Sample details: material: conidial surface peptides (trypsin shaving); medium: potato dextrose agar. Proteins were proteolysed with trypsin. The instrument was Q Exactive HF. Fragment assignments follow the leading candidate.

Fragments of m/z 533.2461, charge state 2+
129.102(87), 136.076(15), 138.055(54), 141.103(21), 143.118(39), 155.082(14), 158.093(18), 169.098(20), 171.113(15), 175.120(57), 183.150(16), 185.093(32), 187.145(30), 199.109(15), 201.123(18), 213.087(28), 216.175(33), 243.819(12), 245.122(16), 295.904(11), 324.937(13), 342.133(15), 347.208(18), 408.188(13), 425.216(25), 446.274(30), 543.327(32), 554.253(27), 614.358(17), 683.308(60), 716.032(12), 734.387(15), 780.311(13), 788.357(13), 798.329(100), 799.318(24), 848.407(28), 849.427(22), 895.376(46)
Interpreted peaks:
  175.120 y(1)
  425.216 y(3)
  554.253 y(4)
  683.308 y(5)
  798.329 y(6)
  895.376 y(7)
  171.113 b(2)
  158.093 y(1)-NH3
  245.122 y(2)-NH3
  408.188 y(3)-NH3
  780.311 y(6)-H2O
  143.118 a(2)
  141.103 int. AP-CO
  169.098 int. AP
  185.093 int. PD-CO
  213.087 int. PD
  342.133 int. PDE
  136.076 imm Y
Assignment: VAPDEEYSR
Certainty: 99%
Mods: none; Chemical formula: C45H68N12O18; Calculated monoisotopic mass: 1064.4775 Da; Error: +0.2 ppm; Share of listed intensity explained: 52%; Bonds covered: 6 of 8; Cleavage: one end was not made by the enzyme; Order taken from the database: V1-A2, Y7-S8